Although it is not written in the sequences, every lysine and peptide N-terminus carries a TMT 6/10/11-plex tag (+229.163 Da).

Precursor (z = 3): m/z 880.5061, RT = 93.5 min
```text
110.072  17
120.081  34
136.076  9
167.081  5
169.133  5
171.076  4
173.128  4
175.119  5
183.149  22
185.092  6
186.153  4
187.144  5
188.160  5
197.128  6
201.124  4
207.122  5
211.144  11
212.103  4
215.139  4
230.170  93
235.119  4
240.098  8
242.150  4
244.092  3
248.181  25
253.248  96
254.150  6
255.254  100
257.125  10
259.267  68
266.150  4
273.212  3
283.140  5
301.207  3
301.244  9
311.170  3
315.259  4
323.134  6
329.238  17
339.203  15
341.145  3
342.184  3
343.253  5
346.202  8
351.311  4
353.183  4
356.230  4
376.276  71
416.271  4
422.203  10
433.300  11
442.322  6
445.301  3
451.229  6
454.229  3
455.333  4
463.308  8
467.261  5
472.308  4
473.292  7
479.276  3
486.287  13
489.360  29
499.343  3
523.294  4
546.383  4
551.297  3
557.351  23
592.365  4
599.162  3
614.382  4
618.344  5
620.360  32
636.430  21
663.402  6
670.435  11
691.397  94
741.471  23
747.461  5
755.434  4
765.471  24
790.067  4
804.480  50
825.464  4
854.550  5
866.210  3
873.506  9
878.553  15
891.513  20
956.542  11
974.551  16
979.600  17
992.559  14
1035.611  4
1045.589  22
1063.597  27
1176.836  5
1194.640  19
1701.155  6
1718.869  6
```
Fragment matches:
ion	m/z
y1+	376.276
y2+	489.360
y3+	636.430
y4+	765.471
y5+	878.553
y6+	979.600
b1+	329.238
b2+	416.271
b3+	473.292
b4+	620.360
b5+	691.397
b6+	804.480
b7+	891.513
b8+	992.559
b9+	1063.597
b10+	1194.640
y4-H2O+	747.461
b7-H2O+	873.506
b8-H2O+	974.551
b9-H2O+	1045.589
a1+	301.244
a3+	445.301
a4+	592.365
a5+	663.402
LS-CO internal	173.128
PI-CO internal	183.149
TI-CO internal	187.144
TI-H2O internal	197.128
LS internal	201.124
PI internal	211.144
TI internal	215.139
IQ internal	242.150
QQ internal	257.125
PIQ internal	339.203
MPI internal	342.184
PIQQ internal	467.261
immonium F	120.081
whole tag	230.170
Best candidate: VSGFALSTAMPIQQTIEFLK
Probability correct: 0.99
Close rivals: nothing close
Chemical formula: C116[13C]8H201N25[15N]2O33S
Theoretical neutral mass: 2638.4810 Da
Precursor mass error: +5.9 ppm
Cleavages seen: 16 of 19
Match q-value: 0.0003
Organism: Pisum sativum
Observed mass: 2638.496 Da
Residues whose order the peaks leave open: P11-Q14

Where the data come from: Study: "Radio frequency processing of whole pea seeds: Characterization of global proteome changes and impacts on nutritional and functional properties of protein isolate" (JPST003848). Organism of origin: Lathyrus oleraceus subsp. oleraceus. Sample details: material: seed protein isolate. enzyme=trypsin. What were the spectra measured on? Q Exactive.